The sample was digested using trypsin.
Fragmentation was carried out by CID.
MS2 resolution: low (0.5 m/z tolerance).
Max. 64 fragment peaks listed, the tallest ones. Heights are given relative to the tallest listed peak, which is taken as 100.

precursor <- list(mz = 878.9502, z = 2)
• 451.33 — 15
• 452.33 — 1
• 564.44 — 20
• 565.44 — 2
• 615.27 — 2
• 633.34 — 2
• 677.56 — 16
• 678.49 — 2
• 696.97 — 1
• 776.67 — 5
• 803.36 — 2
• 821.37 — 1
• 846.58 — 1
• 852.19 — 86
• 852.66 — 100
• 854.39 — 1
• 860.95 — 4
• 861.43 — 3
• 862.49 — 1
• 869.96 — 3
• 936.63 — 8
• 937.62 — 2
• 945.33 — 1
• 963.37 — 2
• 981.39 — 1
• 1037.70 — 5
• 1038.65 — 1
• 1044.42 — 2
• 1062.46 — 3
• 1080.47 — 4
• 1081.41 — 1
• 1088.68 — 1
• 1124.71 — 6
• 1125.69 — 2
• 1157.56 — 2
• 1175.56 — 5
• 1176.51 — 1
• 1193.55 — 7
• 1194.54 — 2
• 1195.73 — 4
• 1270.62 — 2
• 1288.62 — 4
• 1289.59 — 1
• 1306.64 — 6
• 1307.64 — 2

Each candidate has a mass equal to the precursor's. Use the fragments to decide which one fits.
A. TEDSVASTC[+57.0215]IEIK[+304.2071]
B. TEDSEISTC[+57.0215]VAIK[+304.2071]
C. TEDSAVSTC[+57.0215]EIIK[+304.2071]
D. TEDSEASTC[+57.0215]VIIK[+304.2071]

The answer is D. Matched b and y ions: 4 for A, 5 for B, 6 for C and 14 for D.

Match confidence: 0.99
Fragment assignments: 564.44 -> y2, 677.56 -> y3, 451.33 -> y1, 936.63 -> y5, 1193.55 -> b11, 1306.64 -> b12, 1124.71 -> y7, 776.67 -> y4, 1037.70 -> y6, 1175.56 -> b11-H2O, 1080.47 -> b10, 1288.62 -> b12-H2O, 1195.73 -> y8, 1062.46 -> b10-H2O, 869.96 -> prec-H2O++, 1194.54 -> b11 iso1, 633.34 -> b6, 678.49 -> y3 iso1, 565.44 -> y2 iso1, 937.62 -> y5 iso1, 1125.69 -> y7 iso1, 1307.64 -> b12 iso1, 981.39 -> b9, 821.37 -> b8, 452.33 -> y1 iso1, 1038.65 -> y6 iso1, 1289.59 -> b12-H2O iso1, 1081.41 -> b10 iso1, 1176.51 -> b11-H2O iso1